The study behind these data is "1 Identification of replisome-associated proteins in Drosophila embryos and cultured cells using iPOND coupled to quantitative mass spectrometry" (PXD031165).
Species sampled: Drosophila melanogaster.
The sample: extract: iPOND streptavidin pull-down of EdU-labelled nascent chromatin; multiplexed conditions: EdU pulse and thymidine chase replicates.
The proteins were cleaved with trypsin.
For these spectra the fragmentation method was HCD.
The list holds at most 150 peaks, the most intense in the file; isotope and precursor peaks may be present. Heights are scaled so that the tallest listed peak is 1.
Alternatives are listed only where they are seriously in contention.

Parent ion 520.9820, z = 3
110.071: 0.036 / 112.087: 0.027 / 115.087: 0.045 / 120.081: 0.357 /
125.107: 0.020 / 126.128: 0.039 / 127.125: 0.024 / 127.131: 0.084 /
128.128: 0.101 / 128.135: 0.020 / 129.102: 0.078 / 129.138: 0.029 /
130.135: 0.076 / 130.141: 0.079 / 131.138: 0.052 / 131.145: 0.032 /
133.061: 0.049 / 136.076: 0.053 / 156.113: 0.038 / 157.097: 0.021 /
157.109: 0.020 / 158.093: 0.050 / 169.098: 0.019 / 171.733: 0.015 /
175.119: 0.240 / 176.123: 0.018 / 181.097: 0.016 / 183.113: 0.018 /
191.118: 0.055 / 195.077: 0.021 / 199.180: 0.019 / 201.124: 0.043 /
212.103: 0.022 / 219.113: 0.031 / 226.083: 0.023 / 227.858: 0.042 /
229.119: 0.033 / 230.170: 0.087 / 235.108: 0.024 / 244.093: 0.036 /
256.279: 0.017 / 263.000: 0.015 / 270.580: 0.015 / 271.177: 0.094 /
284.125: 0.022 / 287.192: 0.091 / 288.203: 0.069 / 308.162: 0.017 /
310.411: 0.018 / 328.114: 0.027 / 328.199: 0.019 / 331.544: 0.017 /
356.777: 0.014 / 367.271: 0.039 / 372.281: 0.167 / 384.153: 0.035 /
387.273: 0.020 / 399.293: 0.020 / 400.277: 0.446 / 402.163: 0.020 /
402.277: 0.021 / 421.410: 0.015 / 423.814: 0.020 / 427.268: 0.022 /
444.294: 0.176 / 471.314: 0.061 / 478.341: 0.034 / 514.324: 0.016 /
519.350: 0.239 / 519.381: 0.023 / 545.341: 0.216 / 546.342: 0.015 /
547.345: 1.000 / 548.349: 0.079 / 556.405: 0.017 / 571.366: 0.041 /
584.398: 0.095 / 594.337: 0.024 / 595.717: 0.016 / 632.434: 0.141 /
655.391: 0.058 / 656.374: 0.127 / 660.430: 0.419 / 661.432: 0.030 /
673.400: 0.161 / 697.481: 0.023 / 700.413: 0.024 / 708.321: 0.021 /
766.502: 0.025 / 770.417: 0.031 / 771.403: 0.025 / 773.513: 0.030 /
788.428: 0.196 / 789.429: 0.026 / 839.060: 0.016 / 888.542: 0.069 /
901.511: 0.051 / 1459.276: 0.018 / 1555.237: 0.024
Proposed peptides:
1. (tmt)-GLFIIDQTGVLR, 99%
Modified residues: a TMT 6/10/11-plex tag on the N-terminus
Calculated mass: 1559.9238 Da
Error: +0.2 ppm
Order taken from the database: none
Fragment matches: 112.09 (immonium R-NH3); 120.08 (immonium F); 126.13 (tag reporter); 127.13 (tag reporter); 127.13 (tag reporter); 128.13 (tag reporter); 128.14 (tag reporter); 129.10 (int GV-CO); 129.14 (tag reporter); 130.14 (tag reporter); 130.14 (tag reporter); 131.14 (tag reporter); 131.15 (tag reporter); 157.10 (int GV); 157.11 (y1-H2O); 158.09 (y1-NH3); 175.12 (y1); 176.12 (y1 M+1); 201.12 (int ID-CO); 229.12 (int ID); 230.17 (whole tag); 244.09 (int DQ); 271.18 (y2-NH3); 287.19 (b1); 288.20 (y2); 328.20 (y6-H2O^2+); 372.28 (a2); 387.27 (y3); 400.28 (b2); 402.16 (int DQTG); 427.27 (y4-NH3); 444.29 (y4); 519.35 (a3); 545.34 (y5); 546.34 (y5 M+1); 547.35 (b3); 548.35 (b3 M+1); 632.43 (a4); 655.39 (y6-H2O); 656.37 (y6-NH3); 660.43 (b4); 661.43 (b4 M+1); 673.40 (y6); 770.42 (y7-H2O); 771.40 (y7-NH3); 773.51 (b5); 788.43 (y7); 789.43 (y7 M+1); 888.54 (b6); 901.51 (y8)